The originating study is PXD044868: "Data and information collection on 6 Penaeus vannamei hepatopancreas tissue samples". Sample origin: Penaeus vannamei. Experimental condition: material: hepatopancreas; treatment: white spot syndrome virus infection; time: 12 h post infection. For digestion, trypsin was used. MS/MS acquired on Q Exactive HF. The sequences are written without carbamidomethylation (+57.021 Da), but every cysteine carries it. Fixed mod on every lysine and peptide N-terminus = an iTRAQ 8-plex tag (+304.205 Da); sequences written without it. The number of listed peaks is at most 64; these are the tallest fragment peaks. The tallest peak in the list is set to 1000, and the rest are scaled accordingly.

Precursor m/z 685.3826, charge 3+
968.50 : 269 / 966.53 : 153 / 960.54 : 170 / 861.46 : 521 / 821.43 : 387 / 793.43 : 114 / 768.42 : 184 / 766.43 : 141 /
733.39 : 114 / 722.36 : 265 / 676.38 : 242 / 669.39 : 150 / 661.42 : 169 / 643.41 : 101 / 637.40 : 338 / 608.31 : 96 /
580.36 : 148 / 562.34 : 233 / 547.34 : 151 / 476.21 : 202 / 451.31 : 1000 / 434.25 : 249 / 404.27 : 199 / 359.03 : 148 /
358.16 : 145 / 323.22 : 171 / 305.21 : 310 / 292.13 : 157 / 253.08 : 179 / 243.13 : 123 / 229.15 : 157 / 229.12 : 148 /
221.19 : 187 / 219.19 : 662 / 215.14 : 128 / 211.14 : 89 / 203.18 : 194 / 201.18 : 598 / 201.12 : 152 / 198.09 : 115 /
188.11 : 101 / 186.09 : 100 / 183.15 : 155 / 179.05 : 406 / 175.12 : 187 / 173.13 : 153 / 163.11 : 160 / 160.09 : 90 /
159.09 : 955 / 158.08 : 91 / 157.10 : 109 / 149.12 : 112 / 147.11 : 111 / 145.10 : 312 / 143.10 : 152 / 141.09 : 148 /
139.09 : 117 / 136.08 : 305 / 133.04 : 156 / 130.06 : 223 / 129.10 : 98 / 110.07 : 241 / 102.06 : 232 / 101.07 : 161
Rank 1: ELEGQVQSLEWK
Confidence: almost certain, 99%
Other possibilities: n/a
Modifications: only the fixed ones
Elemental formula: C78[13C]14H148N22[15N]2O28
Calculated mass: 2053.1305 Da
Matched intensity: 30%
From protein: Protein lava lamp (C7M84_006268, A0A423TFB8)
Position in protein: 2132-2143
Fragment assignments: y1 (451.31), y2 (637.40), y3 (766.43), b1 (434.25), b2 (547.34), b3 (676.38), b4 (733.39), b5 (861.46), b6 (960.54), Imm-Q (101.07), Imm-E (102.06), Imm-W (159.09)
Probably mixed in: TSDGGVFWEGMEK [z=3] - b3 (608.31), b5 (722.36), y4 (768.42), b6 (821.43)